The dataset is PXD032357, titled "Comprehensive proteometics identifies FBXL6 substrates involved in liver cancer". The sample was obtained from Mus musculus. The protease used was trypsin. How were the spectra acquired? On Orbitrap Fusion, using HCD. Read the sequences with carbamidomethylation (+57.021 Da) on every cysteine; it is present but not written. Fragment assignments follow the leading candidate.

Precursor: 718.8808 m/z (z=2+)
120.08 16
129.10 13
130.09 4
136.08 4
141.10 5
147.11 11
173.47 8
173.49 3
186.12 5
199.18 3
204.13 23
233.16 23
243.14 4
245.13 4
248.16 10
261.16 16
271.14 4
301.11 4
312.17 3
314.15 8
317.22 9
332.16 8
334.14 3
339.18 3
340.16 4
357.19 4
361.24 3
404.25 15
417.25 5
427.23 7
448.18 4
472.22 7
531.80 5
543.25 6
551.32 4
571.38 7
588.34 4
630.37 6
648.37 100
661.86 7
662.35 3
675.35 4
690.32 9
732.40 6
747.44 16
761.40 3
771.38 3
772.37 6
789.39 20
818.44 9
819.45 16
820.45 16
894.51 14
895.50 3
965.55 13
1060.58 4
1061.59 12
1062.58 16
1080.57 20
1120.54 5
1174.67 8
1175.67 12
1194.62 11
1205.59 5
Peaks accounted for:
147.11 y1+
204.13 y2+
317.22 y3+
404.25 y4+
551.32 y5+
648.37 y6+
747.44 y7+
894.51 y8+
965.55 y9+
1080.57 y10+
1194.62 y11+
357.19 b2+
472.22 b3+
543.25 b4+
690.32 b5+
789.39 b6+
1120.54 b9+
129.10 y1-H2O+
130.09 y1-NH3+
186.12 y2-H2O+
630.37 y6-H2O+
339.18 b2-H2O+
340.16 b2-NH3+
771.38 b6-H2O+
772.37 b6-NH3+
761.40 a6+
245.13 internal-PF
301.11 internal-NDA
314.15 internal-PFS-H2O
332.16 internal-PFS
334.14 internal-DAF
448.18 internal-NDAF
120.08 imm. F
Best match: K(+114.04)NDAFVPFSIGK - 99%
Calculated mass: 1435.7460 Da
Precursor mass error: +0.8 ppm
Cleavages seen: 11 of 11
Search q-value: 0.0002
Protein: Cytochrome P450 2A5 (Cyp2a5, P20852)
Protein positions: 425-436
Observed mass: 1435.747 Da